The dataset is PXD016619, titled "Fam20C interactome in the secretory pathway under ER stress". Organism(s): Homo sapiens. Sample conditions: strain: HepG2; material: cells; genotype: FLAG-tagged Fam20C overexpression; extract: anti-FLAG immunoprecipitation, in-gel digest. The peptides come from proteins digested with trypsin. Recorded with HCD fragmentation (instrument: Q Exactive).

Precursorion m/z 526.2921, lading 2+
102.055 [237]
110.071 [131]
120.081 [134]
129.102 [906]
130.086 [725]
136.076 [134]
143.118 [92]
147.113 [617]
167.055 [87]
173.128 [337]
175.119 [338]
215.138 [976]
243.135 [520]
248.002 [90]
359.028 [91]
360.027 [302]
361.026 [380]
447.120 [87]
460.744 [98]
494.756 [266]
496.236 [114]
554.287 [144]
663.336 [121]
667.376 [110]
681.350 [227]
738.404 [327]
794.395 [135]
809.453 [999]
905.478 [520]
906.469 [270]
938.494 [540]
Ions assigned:
147.113  y(1) +K
554.287  y(5)
667.376  y(6) +L
738.404  y(7) +A
809.453  y(8) +A
938.494  y(9) +E
243.135  b(2) +LE
905.478  b(9)
129.102  y(1)-H2O
130.086  y(1)-NH3
460.744  y(9)-H2O++
215.138  a(2)
102.055  imm(E)
Match: LEAALGEAKK and a sodium ion in place of a proton (+21.982 Da), position not fixed by the fragments
Probability: 0.90
Could also be: none found